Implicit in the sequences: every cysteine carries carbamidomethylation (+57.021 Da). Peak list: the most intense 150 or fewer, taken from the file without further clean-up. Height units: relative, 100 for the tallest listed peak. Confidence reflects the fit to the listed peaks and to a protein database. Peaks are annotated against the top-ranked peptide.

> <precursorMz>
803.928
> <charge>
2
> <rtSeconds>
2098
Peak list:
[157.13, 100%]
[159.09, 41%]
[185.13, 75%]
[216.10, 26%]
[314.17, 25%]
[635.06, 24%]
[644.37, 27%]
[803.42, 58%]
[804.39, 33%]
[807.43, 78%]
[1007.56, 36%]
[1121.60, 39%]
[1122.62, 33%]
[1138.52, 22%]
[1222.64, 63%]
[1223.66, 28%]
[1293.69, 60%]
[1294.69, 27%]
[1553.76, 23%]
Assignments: 644.37 is y5; 807.43 is y6; 1007.56 is y8; 1121.60 is y9; 1222.64 is y10; 1293.69 is y11; 185.13 is b2; 314.17 is b3; 157.13 is a2; 216.10 is int. TN; 1294.69 is y11 isotope
Best hit: ALEATNSLYEIINR - near certain
Mods: none
Calculated monoisotopic mass: 1605.8362 Da
Explained intensity: 68%
Backbone bonds with an ion: 7 of 13
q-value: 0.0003
Residues whose order the peaks leave open: A1-L2, S7-L8, E10-R14

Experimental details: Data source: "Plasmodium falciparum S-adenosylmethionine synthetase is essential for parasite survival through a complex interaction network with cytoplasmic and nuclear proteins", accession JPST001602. Sample details: organism: Plasmodium falciparum; strain: NF54; extract: streptavidin pull-down of biotinylated proteins; method: nanoLC-MS/MS Orbitrap Exploris 480 DDA positive mode. Proteolysis: trypsin. Dissociation method: HCD.